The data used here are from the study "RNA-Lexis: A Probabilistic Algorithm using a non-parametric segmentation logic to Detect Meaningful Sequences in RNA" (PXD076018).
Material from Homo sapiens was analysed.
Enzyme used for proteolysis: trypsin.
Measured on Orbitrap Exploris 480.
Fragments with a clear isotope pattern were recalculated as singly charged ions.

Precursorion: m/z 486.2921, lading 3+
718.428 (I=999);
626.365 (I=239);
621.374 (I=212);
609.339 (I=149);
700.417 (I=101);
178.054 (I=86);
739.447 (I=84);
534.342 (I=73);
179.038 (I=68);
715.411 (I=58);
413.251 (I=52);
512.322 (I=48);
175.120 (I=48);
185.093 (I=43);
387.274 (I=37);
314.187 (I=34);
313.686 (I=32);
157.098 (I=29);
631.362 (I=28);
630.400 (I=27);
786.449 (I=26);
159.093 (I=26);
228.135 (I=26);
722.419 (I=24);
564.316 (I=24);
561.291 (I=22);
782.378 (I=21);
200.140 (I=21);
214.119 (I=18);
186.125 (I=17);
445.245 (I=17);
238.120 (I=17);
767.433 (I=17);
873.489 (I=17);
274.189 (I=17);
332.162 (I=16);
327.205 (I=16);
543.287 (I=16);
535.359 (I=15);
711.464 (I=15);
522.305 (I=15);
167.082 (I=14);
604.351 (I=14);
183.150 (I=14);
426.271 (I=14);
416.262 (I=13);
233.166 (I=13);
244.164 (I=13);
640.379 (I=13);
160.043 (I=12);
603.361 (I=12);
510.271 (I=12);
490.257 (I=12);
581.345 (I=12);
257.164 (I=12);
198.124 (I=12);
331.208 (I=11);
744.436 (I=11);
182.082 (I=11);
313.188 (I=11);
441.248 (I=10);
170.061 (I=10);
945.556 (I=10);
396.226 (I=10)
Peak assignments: 175.120 [y1]; 274.189 [y2]; 387.274 [y3]; 534.342 [y4]; 621.374 [y5]; 718.428 [y6]; 416.262 [y7²⁺]; 945.556 [y8]; 186.125 [b1]; 314.187 [b2]; 413.251 [b3]; 512.322 [b4]; 626.365 [b5]; 313.686 [b5²⁺]; 739.447 [b6]; 257.164 [y2-NH3]; 603.361 [y5-H2O]; 604.351 [y5-NH3]; 700.417 [y6-H2O]; 396.226 [b3-NH3]; 198.124 [b3-H2O²⁺]; 609.339 [b5-NH3]; 722.419 [b6-NH3]; 157.098 [internal PS-CO]; 167.082 [internal PS-H2O]; 185.093 [internal PS]; 200.140 [internal QV-CO]; 214.119 [internal VN]; 228.135 [internal QV]; 313.188 [internal VVN]; 327.205 [internal QVV]; 332.162 [internal PSF]; 426.271 [internal VVNI]; 441.248 [internal QVVN]; 445.245 [internal IPSF]
Possible identities: {"[Carbamidomethyl]-KQVVNIPSFIVR": "low, 60%", "K[Carbamidomethyl]QVVNIPSFIVR": "very low, 30%"}
Too few site-determining ions to place the modification firmly.
Species: Homo sapiens
Observed mass: 1455.854 Da